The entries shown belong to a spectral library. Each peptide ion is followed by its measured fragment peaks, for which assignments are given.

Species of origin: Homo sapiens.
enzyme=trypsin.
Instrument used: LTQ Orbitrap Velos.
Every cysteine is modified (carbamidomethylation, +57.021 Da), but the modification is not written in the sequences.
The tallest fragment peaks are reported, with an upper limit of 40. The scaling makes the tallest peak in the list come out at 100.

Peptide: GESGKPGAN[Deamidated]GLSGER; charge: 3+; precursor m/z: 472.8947
pic 102.055 / 25 imm. E
pic 110.072 / 3
pic 113.071 / 4
pic 124.039 / 20
pic 127.087 / 4 int(PG-CO)
pic 129.102 / 100
pic 136.076 / 4
pic 140.037 / 5
pic 141.066 / 55
pic 142.049 / 4
pic 143.118 / 5
pic 145.061 / 5 int(SG)
pic 147.113 / 5
pic 155.081 / 12 int(PG)
pic 158.092 / 5 y_1-NH3
pic 159.076 / 49 a_2
pic 170.044 / 4
pic 175.119 / 22 y_1
pic 186.123 / 22 int(GK)
pic 187.071 / 23 b_2
pic 213.159 / 4
pic 226.118 / 9 int(PGA)
pic 260.197 / 3
pic 273.155 / 4 int(SGK)
pic 309.191 / 3
pic 341.145 / 9 int(PGAN[Deamidated])
pic 361.182 / 9 y_3
pic 398.166 / 5 int(PGAN[Deamidated]G)
pic 431.186 / 5 y_4-NH3
pic 448.214 / 25 y_4
pic 479.732 / 9 y_10++
pic 561.302 / 5 y_5
pic 618.320 / 46 y_6
pic 716.325 / 3 y_7-NH3
pic 733.348 / 16 y_7
pic 804.394 / 7
pic 861.405 / 14 y_9
pic 940.452 / 4 y_10-H2O
pic 941.436 / 4 y_10-NH3
pic 958.456 / 34 y_10
Match confidence: 99%

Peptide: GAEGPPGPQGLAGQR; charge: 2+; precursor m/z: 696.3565
pic 112.087 / 8 imm. R-NH3
pic 115.087 / 20
pic 116.071 / 9
pic 120.081 / 18
pic 127.087 / 14 int(GP-CO)
pic 155.081 / 28 int(GP)
pic 158.092 / 23 y_1-NH3
pic 171.076 / 17
pic 172.108 / 8
pic 175.119 / 85 y_1
pic 190.097 / 16
pic 226.118 / 42 int(PQ)
pic 233.095 / 25
pic 233.165 / 14
pic 244.129 / 11
pic 261.090 / 100
pic 261.159 / 11
pic 272.123 / 11
pic 283.140 / 11 int(GPQ)
pic 305.160 / 51
pic 322.187 / 8
pic 341.145 / 26
pic 360.198 / 12 y_3
pic 374.174 / 22
pic 398.166 / 9
pic 405.217 / 8 y_8-NH3++
pic 413.729 / 32 y_8++
pic 418.244 / 17
pic 431.236 / 28 y_4
pic 435.271 / 38
pic 490.767 / 36 y_10++
pic 544.321 / 9 y_5
pic 601.341 / 59 y_6
pic 678.333 / 13
pic 694.313 / 8
pic 712.370 / 13 y_7-NH3
pic 729.400 / 21 y_7
pic 826.451 / 31 y_8
pic 883.474 / 32 y_9
pic 980.526 / 49 y_10
Match confidence: 99%

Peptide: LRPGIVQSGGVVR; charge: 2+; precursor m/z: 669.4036
pic 101.071 / 10 imm. Q
pic 102.055 / 6
pic 112.087 / 8 imm. R-NH3
pic 115.087 / 9
pic 120.081 / 10
pic 127.087 / 9 int(PG-CO)
pic 129.102 / 30
pic 136.076 / 7
pic 145.097 / 36
pic 147.113 / 9
pic 155.081 / 31 int(PG)
pic 158.092 / 8 y_1-NH3
pic 171.076 / 9
pic 173.092 / 37
pic 175.119 / 61 y_1
pic 185.103 / 7
pic 211.144 / 7
pic 244.129 / 7
pic 253.165 / 100 b_2-NH3
pic 257.160 / 7 y_2-NH3
pic 268.165 / 10 int(PGI)
pic 270.192 / 31 b_2
pic 275.208 / 6
pic 277.154 / 7
pic 338.182 / 11
pic 424.218 / 8
pic 425.742 / 9
pic 534.808 / 15 y_11++
pic 574.330 / 8 y_6
pic 604.349 / 11 y_12-NH3++
pic 702.391 / 15 y_7
pic 753.423 / 7
pic 801.456 / 15 y_8
pic 965.555 / 14 b_10
pic 971.563 / 9 y_10
pic 1013.504 / 7
pic 1036.631 / 9 a_11
pic 1064.617 / 9 b_11
pic 1068.613 / 76 y_11
pic 1135.691 / 15
Match confidence: 99%

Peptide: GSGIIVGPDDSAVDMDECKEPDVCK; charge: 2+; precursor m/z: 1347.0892
pic 213.086 / 17 int(PD)
pic 269.160 / 20
pic 287.171 / 73 a_4
pic 289.131 / 19 y_2-H2O
pic 297.155 / 7 b_4-H2O
pic 307.143 / 56 y_2
pic 315.166 / 62 b_4
pic 328.113 / 17 int(PDD)
pic 341.219 / 7
pic 369.213 / 20
pic 372.186 / 7
pic 385.135 / 16 int(GPDD)
pic 386.238 / 19
pic 400.254 / 32 a_5
pic 406.213 / 29 y_3
pic 410.239 / 7 b_5-H2O
pic 414.233 / 20
pic 428.250 / 20 b_5
pic 482.297 / 7
pic 484.205 / 7
pic 499.323 / 13
pic 618.291 / 100 y_5
pic 642.271 / 6
pic 729.316 / 25 y_6-H2O
pic 747.327 / 14 y_6
pic 875.429 / 17 y_7
pic 918.920 / 7
pic 919.421 / 16
pic 1035.458 / 15 y_8
pic 1164.497 / 14 y_9
pic 1165.480 / 7
pic 1279.548 / 7
pic 1280.528 / 6
pic 1410.559 / 20 y_11
pic 1525.595 / 28 y_12
pic 1531.529 / 12
pic 1548.787 / 6
pic 1549.581 / 7
pic 2166.868 / 18 y_19
pic 2265.925 / 6 y_20
Match confidence: 99%